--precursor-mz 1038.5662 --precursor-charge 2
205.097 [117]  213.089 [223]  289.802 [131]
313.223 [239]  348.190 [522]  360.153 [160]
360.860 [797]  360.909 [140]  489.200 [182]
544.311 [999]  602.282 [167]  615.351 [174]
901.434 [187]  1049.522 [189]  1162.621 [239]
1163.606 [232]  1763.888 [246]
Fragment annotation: y3 +SNK at 348.190 | y5 +PV at 544.311 | y6 +A at 615.351 | y10 at 1049.522 | y11 +L at 1162.621 | y16 at 1763.888 | b3 +KLA at 313.223 | internal-PD at 213.089 | internal-PDFE at 489.200 | internal-PDFEI at 602.282
Leading candidate: KLAPDFEILADTFAPVSNK
Confidence: good
Mods: none; Molecular formula: C96H150N22O29; Monoisotopic mass: 2075.0939 Da; Mass error: +11.5 ppm; Backbone bonds with an ion: 6 of 18; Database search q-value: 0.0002; Source protein: Protein disulfide-isomerase 1 (pdi1, Q86IA3); Organism: Dictyostelium discoideum; Residues whose order the peaks leave open: K1-A3, P4-I8, A10-F13, P15-V16, S17-K19

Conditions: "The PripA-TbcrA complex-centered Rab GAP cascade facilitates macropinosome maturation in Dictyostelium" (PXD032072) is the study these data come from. Organism of origin: Dictyostelium discoideum. Enzyme: trypsin. Mass spectrometer Q Exactive, fragmentation HCD.